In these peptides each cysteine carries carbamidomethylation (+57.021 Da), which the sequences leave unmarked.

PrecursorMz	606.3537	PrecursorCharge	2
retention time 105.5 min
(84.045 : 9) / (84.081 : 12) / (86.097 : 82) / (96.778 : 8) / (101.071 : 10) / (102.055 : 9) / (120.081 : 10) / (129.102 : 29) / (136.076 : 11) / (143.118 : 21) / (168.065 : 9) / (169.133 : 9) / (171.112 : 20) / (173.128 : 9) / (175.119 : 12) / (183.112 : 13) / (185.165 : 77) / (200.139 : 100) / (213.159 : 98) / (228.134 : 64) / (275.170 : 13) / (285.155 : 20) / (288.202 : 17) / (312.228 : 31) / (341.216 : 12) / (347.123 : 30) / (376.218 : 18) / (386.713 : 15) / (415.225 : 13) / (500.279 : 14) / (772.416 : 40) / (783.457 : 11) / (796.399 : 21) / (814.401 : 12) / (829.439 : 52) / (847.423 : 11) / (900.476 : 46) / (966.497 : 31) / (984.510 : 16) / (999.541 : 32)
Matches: unknown

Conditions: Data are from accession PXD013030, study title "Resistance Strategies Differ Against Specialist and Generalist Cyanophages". Conditions of this sample: organism: Synechococcus; treatment: cyanophage infection. The proteins were cleaved with trypsin. Recorded with HCD fragmentation (instrument: Q Exactive).